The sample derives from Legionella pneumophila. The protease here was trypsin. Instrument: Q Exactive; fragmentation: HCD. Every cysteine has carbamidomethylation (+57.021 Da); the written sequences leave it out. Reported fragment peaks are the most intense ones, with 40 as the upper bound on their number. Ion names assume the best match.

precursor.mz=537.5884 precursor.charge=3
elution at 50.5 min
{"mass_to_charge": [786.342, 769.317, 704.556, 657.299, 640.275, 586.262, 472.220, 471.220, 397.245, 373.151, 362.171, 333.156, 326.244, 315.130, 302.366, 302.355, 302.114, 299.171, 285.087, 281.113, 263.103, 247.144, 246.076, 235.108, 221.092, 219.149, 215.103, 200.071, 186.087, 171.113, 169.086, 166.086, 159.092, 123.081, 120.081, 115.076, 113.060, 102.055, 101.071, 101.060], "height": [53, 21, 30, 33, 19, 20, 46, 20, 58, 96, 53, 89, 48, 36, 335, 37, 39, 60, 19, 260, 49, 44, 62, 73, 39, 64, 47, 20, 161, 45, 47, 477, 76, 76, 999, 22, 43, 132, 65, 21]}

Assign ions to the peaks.
imm(F)	120.081
y1	166.086
y2	281.113
NA internal	186.087
imm(E)	102.055
b3	373.151
GQF internal	333.156
imm(W)	159.092
imm(Q)	101.071
FV-CO internal	219.149
LGQ internal	299.171
b7	786.342
y3-H2O	362.171
y2-H2O	263.103
VD internal	215.103
b4	472.220
AV internal	171.113
FV internal	247.144
b2	302.114
NAE internal	315.130
b6	657.299
b7-NH3	769.317
b5	586.262
b6-NH3	640.275

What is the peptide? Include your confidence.
WDAVNAELGQFVDF [99%]

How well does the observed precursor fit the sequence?
Since the calculated m/z is 537.5877, the error works out to +1.3 ppm.